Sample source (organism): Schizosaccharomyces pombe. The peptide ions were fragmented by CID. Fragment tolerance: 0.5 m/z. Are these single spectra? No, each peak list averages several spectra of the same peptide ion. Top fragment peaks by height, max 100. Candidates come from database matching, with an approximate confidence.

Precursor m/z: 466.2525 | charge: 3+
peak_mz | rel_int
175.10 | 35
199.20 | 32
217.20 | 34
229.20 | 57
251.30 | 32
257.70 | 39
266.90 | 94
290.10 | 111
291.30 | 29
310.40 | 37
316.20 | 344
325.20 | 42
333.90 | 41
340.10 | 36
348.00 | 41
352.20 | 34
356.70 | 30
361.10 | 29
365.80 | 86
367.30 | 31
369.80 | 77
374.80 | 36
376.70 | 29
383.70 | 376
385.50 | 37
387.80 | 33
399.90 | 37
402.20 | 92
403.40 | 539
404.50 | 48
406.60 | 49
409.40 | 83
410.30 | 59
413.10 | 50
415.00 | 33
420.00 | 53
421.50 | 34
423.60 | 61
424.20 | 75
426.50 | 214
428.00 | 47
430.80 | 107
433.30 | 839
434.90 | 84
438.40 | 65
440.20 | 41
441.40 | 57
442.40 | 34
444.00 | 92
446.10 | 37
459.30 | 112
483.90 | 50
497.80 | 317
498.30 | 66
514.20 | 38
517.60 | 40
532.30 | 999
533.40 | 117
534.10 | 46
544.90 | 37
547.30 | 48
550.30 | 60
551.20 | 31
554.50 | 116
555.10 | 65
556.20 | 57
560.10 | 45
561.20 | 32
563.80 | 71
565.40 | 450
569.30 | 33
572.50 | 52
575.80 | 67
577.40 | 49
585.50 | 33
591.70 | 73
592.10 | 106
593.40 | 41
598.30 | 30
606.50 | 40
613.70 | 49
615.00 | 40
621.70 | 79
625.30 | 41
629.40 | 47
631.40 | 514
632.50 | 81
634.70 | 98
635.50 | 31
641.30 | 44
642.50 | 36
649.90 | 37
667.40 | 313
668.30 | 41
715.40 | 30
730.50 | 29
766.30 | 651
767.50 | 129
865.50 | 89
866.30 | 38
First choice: HSLITDVVEIDR - almost certain, 99%
Mods: none
Matched intensity: 55%
Backbone bonds with an ion: 6 of 11
Species: Schizosaccharomyces pombe
Residues whose order the peaks leave open: H1-D6
Annotation: 175.10 -> y1 | 266.90 -> y4²⁺ | 290.10 -> y2 | 316.20 -> y5²⁺ | 365.80 -> y6²⁺ | 383.70 -> b7²⁺ | 403.40 -> y3 | 404.50 -> y3 isotope | 433.30 -> b8²⁺ or b4-H2O | 497.80 -> b9²⁺ | 532.30 -> y4 | 533.40 -> y4 isotope | 554.50 -> b10²⁺ | 631.40 -> y5 | 632.50 -> y5 isotope | 667.40 -> b6 | 668.30 -> b6 isotope | 730.50 -> y6 | 766.30 -> b7 | 865.50 -> b8